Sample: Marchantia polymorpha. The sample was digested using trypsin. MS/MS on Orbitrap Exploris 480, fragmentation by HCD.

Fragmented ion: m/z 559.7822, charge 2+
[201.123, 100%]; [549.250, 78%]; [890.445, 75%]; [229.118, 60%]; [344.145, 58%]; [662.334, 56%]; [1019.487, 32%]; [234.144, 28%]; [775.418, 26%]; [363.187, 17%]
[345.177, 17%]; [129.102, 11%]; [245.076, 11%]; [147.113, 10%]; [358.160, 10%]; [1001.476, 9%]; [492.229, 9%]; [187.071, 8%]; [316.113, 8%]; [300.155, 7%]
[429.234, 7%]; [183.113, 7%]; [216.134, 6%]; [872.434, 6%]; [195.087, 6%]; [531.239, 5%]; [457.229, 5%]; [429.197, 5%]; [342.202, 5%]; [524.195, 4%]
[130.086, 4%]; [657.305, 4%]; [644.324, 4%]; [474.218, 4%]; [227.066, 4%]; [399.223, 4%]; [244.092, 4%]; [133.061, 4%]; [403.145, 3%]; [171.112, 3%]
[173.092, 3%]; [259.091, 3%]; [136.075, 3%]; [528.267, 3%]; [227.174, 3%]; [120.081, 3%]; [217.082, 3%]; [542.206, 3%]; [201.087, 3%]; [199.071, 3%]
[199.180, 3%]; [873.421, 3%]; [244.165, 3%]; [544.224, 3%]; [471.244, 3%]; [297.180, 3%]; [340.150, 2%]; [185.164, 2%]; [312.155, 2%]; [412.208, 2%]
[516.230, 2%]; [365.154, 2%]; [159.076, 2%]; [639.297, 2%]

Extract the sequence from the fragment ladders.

Precursor (2+) at m/z 559.7822: neutral mass 1117.550 Da.

Stepping through the y ions from the C-terminus, beginning from water plus a proton (19.018):
y1 147.113: +128.095 = K
y2 234.144: +87.031 = S
y3 363.187: +129.043 = E
y4 492.229: +129.042 = E
y5 549.250: +57.021 = G
y6 662.334: +113.084 = L/I
y7 775.418: +113.084 = L/I
y8 890.445: +115.027 = D
y9 1019.487: +129.042 = E
The last y ion falls 99.07 short of MH+, which corresponds to V

b ions, from the N-terminus, starting at a proton (1.007):
b2 229.118: +228.111 = maybe D + L/I, or E + V, or M + P; order not shown
b3 344.145: +115.027 = D
b4 457.229: +113.084 = L/I

The assignment is VEDLLGEESK, and calculation gives its mass as 1117.550 Da. The mass differences alone cannot distinguish L from I.

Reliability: 99%
Annotated peaks: 147.113 is y1, 234.144 is y2, 363.187 is y3, 492.229 is y4, 549.250 is y5, 662.334 is y6, 775.418 is y7, 890.445 is y8, 1019.487 is y9, 229.118 is b2, 344.145 is b3, 457.229 is b4, 129.102 is y1-H2O, 130.086 is y1-NH3, 216.134 is y2-H2O, 345.177 is y3-H2O, 474.218 is y4-H2O, 531.239 is y5-H2O, 644.324 is y6-H2O, 872.434 is y8-H2O, 873.421 is y8-NH3, 1001.476 is y9-H2O, 201.123 is a2, 429.234 is a4, 159.076 is int. GE-CO, 171.112 is int. LG, 187.071 is int. GE, 199.071 is int. ES-H2O, 199.180 is int. LL-CO, 217.082 is int. ES, 227.066 is int. ED-H2O, 227.174 is int. LL, 245.076 is int. ED, 259.091 is int. EE, 300.155 is int. LGE, 316.113 is int. GEE, 340.150 is int. EDL-H2O, 342.202 is int. DLL, 358.160 is int. EDL, 399.223 is int. DLLG, 403.145 is int. GEES, 429.197 is int. LGEE, 471.244 is int. EDLL